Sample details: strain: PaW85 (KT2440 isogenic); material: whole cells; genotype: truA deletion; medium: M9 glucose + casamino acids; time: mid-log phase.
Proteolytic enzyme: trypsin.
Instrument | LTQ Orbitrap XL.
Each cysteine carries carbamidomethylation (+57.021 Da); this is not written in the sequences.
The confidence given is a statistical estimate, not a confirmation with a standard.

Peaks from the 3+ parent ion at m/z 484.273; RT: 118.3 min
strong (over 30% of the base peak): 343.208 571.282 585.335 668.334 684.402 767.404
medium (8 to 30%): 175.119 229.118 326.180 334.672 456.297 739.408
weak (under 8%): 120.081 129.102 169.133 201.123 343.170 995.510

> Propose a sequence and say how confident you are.
1. RADLDPVVEIPAR - near certain

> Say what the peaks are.
y(1) (175.119), int DL-CO (201.123), int DL (229.118), y(3)-NH3 (326.180), b(6)++ (334.672), b(3) (343.170), y(3) (343.208), y(4) (456.297), b(5) (571.282), y(5) (585.335), b(6) (668.334), y(6) (684.402), a(7) (739.408), b(7) (767.404), b(9) (995.510)

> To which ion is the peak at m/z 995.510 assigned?
What appears at m/z 995.510 is b(9), namely the first 9 residues (RADLDPVVE), charge 1+.